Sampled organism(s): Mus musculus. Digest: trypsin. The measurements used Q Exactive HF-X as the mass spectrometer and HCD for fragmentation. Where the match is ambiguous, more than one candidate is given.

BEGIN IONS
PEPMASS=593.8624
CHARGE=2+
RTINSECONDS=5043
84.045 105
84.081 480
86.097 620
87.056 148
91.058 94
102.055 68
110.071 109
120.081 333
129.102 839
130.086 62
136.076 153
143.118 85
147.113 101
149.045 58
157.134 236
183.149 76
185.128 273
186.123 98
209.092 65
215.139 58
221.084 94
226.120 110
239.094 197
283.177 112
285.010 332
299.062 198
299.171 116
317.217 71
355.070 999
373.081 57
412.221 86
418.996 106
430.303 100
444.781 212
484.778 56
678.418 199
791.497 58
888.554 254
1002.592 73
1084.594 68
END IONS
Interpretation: LANPITFLGLK (0.99)
Intensity explained: 55%
From protein: SHC-transforming protein 4 (Shc4, Q6S5L9)
Position in protein: 95-105
Measured neutral mass: 1185.710 Da
Ion assignments: 147.11 = y1 | 317.22 = y3 | 430.30 = y4 | 678.42 = y6 | 791.50 = y7 | 888.55 = y8 | 444.78 = y8++ | 1002.59 = y9 | 185.13 = b2 | 299.17 = b3 | 129.10 = y1-H2O | 130.09 = y1-NH3 | 157.13 = a2 | 84.08 = imm K-NH3 | 86.10 = imm L/I | 87.06 = imm N | 120.08 = imm F